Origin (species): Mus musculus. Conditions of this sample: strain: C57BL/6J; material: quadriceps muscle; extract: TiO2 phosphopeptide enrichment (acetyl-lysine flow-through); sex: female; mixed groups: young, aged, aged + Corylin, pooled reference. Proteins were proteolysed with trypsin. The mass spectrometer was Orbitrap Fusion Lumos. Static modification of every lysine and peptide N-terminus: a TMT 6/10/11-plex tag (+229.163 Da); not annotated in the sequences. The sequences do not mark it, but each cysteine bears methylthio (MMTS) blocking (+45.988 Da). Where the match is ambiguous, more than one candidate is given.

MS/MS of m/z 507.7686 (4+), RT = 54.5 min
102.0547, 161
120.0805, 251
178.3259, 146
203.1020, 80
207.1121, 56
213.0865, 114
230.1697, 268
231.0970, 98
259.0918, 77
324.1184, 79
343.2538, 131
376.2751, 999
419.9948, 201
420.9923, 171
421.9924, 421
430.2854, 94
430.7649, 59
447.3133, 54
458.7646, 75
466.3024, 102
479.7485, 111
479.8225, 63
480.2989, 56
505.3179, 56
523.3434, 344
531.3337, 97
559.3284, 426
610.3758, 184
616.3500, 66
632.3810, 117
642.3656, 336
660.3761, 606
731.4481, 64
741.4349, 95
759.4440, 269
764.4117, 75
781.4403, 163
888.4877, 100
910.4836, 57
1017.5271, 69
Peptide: LSETVEETEGNSFK
Certainty: secure
Modified residues: only the fixed ones; Share of listed intensity explained: 75%; Cleavages seen: 12 of 13; Protein's organism: Mus musculus; Observed mass: 2027.045 Da; Stretches of unproven order: G10-N11
Fragment ions:
102.0547, 161 (imm E)
120.0805, 251 (imm F)
178.3259, 146 (n/a)
203.1020, 80 (internal-ET-CO)
207.1121, 56 (n/a)
213.0865, 114 (internal-ET-H2O)
230.1697, 268 (whole tag)
231.0970, 98 (internal-ET)
259.0918, 77 (internal-EE)
324.1184, 79 (n/a)
343.2538, 131 (b1)
376.2751, 999 (y1)
419.9948, 201 (n/a)
420.9923, 171 (n/a)
421.9924, 421 (n/a)
430.2854, 94 (b2)
430.7649, 59 (n/a)
447.3133, 54 (n/a)
458.7646, 75 (n/a)
466.3024, 102 (n/a)
479.7485, 111 (n/a)
479.8225, 63 (n/a)
480.2989, 56 (n/a)
505.3179, 56 (n/a)
523.3434, 344 (y2)
531.3337, 97 (a3)
559.3284, 426 (b3)
610.3758, 184 (y3)
616.3500, 66 (n/a)
632.3810, 117 (a4)
642.3656, 336 (b4-H2O)
660.3761, 606 (b4)
731.4481, 64 (a5)
741.4349, 95 (b5-H2O)
759.4440, 269 (b5)
764.4117, 75 (y5-NH3)
781.4403, 163 (y5)
888.4877, 100 (b6)
910.4836, 57 (y6)
1017.5271, 69 (b7)